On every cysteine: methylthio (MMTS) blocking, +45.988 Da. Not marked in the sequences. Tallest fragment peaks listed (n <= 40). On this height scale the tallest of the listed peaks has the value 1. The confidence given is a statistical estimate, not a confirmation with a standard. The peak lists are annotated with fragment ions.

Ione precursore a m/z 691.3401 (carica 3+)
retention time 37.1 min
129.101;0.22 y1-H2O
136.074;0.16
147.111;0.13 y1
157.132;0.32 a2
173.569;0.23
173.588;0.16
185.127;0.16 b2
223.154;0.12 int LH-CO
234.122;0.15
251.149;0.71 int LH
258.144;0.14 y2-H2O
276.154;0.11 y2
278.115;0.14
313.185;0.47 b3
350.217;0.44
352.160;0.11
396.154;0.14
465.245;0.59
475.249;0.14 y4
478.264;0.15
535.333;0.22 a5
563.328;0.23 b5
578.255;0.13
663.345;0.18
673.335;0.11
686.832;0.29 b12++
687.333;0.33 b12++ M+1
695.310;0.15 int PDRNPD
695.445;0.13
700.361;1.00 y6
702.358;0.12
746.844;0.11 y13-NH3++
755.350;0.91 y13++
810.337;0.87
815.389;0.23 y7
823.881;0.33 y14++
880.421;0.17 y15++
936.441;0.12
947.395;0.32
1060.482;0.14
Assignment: ALQLHPDRNPDDPQAQEK
Assignment confidence: 99%
Chemical formula: C87H138N28O31
Calculated mass: 2071.0083 Da
Explained intensity: 59%
Bond coverage: 9 of 17
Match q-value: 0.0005
Protein: DnaJ homolog subfamily B member 11 (Dnajb11, Q99KV1)
Position in protein: 49-66
Taxon: Mus musculus
Peptide ends: one end was not made by the enzyme
Order taken from the database: A1-L2, P6-D11, P13-Q14, A15-Q16

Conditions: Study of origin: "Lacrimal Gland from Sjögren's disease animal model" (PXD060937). The analysed material came from Mus musculus. Lacrimal glands lysed in 8 M urea buffer, sonicated; 200 µg protein digested with trypsin/Lys-C on S-Trap; nanoLC (C18, 120 min gradient) on Orbitrap Fusion, DDA top-20 HCD, label-free quantitation. Enzyme: trypsin. Spectra were acquired by HCD fragmentation; the instrument was Orbitrap Fusion ETD.